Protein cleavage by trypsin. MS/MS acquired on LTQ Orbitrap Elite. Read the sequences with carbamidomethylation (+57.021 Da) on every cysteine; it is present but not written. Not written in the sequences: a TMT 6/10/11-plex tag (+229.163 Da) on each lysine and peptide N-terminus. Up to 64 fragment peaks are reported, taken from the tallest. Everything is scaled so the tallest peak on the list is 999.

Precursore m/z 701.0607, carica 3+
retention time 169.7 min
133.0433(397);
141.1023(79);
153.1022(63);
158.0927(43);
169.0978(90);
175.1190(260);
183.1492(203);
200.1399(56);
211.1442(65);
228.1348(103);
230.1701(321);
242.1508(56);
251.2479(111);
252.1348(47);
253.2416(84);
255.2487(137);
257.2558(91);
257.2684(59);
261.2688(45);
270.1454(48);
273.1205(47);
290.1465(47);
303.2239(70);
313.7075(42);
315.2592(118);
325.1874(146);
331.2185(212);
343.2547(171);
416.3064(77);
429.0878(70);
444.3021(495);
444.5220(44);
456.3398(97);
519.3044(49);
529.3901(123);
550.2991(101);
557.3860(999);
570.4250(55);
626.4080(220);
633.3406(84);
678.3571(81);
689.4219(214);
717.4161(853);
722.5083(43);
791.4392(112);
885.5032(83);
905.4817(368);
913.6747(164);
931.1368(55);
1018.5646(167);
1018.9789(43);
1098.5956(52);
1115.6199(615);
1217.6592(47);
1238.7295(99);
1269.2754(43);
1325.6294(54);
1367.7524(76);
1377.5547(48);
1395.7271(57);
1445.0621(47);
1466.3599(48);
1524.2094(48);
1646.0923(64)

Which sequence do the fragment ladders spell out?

Precursor m/z 701.0607, charge 3+, neutral mass 2100.160 Da.

The y ions, taken from the C-terminus, build up from water plus a proton (19.018):
y1 175.1190: +156.1012 = R
y2 290.1465: +115.0275 = D
y4 550.2991: +260.1526 = perhaps F + L/I (order unknown)
y5 678.3571: +128.0580 = Q
y6 791.4392: +113.0821 = L/I
y7 905.4817: +114.0425 = N
y8 1018.5646: +113.0829 = L/I
y9 1115.6199: +97.0553 = P
Going from the last y ion to the whole peptide (MH+): 985.55 = an unresolved gap

The b series goes from the N-terminus, and its starting value is a proton (1.007):
b1 331.2185: +330.2112 = T with the terminal +229.16
b2 444.3021: +113.0836 = L/I
b3 557.3860: +113.0839 = L/I
b4 717.4161: +160.0301 = C(+57.02)
b6 885.5032: +168.0871 = perhaps A + P (order unknown)

The complement of y 1115.6199 lies 101.05 from b 885.5032: T

Sequence with mass gaps: TLLC<gap 168.0871>TPLNLQ<gap 260.1526>DR. L is written for L/I.

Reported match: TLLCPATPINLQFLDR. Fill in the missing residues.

PA accounts for the 168.0871 gap (calc. 168.090).
FL accounts for the 260.1526 gap (calc. 260.152).
Whole peptide: calculated 2100.160 Da, measured 2100.160.

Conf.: 99%
Peak identities:
- 175.1190: y1
- 290.1465: y2
- 550.2991: y4
- 678.3571: y5
- 791.4392: y6
- 905.4817: y7
- 1018.5646: y8
- 1115.6199: y9
- 331.2185: b1
- 444.3021: b2
- 557.3860: b3
- 717.4161: b4
- 885.5032: b6
- 158.0927: y1-NH3
- 273.1205: y2-NH3
- 1098.5956: y9-NH3
- 303.2239: a1
- 416.3064: a2
- 529.3901: a3
- 689.4219: a4
- 141.1023: int. PA-CO
- 169.0978: int. PA
- 183.1492: int. PI-CO
- 200.1399: int. IN-CO
- 211.1442: int. PI
- 228.1348: int. IN
- 242.1508: int. LQ
- 252.1348: int. PAT-H2O
- 270.1454: int. PAT
- 325.1874: int. PIN
- 133.0433: C(cam) immonium
- 230.1701: tag ion